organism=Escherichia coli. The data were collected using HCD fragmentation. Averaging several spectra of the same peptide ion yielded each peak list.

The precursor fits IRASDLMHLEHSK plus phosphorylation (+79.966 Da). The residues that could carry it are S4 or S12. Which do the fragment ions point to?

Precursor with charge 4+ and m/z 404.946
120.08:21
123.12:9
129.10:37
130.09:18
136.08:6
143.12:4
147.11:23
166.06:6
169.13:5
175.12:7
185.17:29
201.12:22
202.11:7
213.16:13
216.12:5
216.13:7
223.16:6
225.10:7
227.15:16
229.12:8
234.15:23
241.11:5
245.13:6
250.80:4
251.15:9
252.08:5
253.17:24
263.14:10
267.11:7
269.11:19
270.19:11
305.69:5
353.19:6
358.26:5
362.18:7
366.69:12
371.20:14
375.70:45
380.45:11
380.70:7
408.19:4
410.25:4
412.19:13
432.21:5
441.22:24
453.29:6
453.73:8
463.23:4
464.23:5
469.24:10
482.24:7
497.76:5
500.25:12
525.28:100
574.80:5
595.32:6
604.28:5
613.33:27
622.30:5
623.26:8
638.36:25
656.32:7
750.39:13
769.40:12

Evidence: y6++ at 375.70, y7++ at 441.22 and y5 at 613.33. Fits S4. Does not fit S12. The position is S4, as in IRAS[Phospho]DLMHLEHSK.

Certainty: 99%
Ion assignments: 129.10 = y1-H2O, 130.09 = y1-NH3, 147.11 = y1, 201.12 = internal DL-CO, 216.13 = y2-H2O, 223.16 = internal HL-CO, 225.10 = internal HS, 229.12 = internal DL, 234.15 = y2, 241.11 = internal MH-CO, 245.13 = internal LM, 250.80 = y6+++, 251.15 = internal HL, 253.17 = b2-NH3, 263.14 = b5-H3PO4++, 267.11 = internal EH, 269.11 = internal MH, 270.19 = b2, 353.19 = y3-H2O, 366.69 = y6-H2O++, 371.20 = y3, 375.70 = y6++, 380.45 = precursor-H3PO4++++, 380.70 = precursor-H3PO4++++ isotope, 410.25 = b4-H3PO4, 432.21 = y7-H2O++, 441.22 = y7++, 453.73 = b8-H3PO4++, 482.24 = y4-H2O, 497.76 = y8++, 500.25 = y4, 525.28 = b5-H3PO4, 574.80 = b10-H3PO4++, 595.32 = y5-H2O, 613.33 = y5, 623.26 = b5, 638.36 = b6-H3PO4, 750.39 = y6, 769.40 = b7-H3PO4